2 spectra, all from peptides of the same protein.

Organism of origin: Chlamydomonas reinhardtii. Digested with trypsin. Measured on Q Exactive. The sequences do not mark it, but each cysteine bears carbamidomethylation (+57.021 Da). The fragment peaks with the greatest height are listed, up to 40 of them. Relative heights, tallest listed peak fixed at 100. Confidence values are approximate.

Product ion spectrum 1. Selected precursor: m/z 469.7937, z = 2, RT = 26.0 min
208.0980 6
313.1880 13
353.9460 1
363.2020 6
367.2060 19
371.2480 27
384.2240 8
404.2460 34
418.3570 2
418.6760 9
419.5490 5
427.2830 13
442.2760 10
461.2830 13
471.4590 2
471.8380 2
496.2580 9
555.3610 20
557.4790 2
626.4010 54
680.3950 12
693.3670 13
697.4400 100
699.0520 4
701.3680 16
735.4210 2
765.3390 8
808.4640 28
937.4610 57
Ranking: {"LQAALAPVR": "99%"}
Marked peaks:
442.2760 → y4
555.3610 → y5 +L
626.4010 → y6 +A
697.4400 → y7 +A
313.1880 → b3 +LQA
384.2240 → b4 +A
808.4640 → y8-NH3
461.2830 → parent-NH3++

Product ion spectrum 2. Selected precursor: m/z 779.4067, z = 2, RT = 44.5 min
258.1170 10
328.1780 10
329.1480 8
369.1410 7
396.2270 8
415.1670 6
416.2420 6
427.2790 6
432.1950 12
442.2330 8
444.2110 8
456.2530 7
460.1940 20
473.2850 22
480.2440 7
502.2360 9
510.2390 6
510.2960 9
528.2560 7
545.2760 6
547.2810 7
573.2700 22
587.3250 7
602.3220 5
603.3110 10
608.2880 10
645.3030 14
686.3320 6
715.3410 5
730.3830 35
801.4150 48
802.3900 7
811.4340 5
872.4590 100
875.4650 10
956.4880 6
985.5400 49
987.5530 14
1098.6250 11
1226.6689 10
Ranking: {"AMEGALLAAQEQVAR": "99%"}
Marked peaks:
473.2850 → y4
602.3220 → y5 +E
730.3830 → y6 +Q
801.4150 → y7 +A
872.4590 → y8 +A
985.5400 → y9 +L
1098.6250 → y10 +L
1226.6689 → y12 +GA
573.2700 → b6
956.4880 → b10
456.2530 → y4-NH3
545.2760 → a6
329.1480 → int(AQE)

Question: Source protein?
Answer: Uncharacterized protein (CHLRE_18g749797v5, A0A2K3CNK3).